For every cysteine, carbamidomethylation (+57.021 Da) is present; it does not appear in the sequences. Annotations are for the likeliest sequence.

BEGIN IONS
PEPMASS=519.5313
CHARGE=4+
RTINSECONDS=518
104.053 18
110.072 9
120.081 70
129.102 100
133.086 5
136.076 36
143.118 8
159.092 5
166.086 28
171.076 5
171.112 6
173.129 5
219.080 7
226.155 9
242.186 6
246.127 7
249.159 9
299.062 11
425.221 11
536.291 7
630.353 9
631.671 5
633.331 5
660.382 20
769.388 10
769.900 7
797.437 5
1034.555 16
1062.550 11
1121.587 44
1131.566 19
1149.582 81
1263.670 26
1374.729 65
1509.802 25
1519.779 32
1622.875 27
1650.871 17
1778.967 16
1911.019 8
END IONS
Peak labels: 166.086 y1; 425.221 y3; 1062.550 b8; 1149.582 b9; 1374.729 b11; 1650.871 b13; 1778.967 b14; 1131.566 b9-H2O; 1519.779 b12-H2O; 219.080 a2; 1034.555 a8; 1121.587 a9; 1622.875 a13; 226.155 internal PK; 242.186 internal IK; 536.291 internal YIKM; 104.053 Imm-M; 120.081 Imm-F; 136.076 Imm-Y
Top candidate: DMLNRRYLSPKYIKMF
Estimated confidence: probable
Not ruled out: -
Monoisotopic mass: 2074.0856 Da; Matched intensity: 64%; Backbone bonds with an ion: 6 of 15; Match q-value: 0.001; From protein: Eukaryotic initiation factor 4A-I (Eif4a1, P60843); Position in protein: 164-179; Species: Mus musculus; Observed mass: 2074.096 Da

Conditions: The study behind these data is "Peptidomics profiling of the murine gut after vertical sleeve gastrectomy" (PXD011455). The biological source of the sample is Mus musculus. The study asks whether raised plasma GLP-1 and PYY after bariatric surgery come from changes in gut hormone production. Peptides were profiled in stomach, intestinal regions and pancreas of mice after vertical sleeve gastrectomy or sham surgery. Undigested sample; no protease applied. Mass spectrometer: Q Exactive.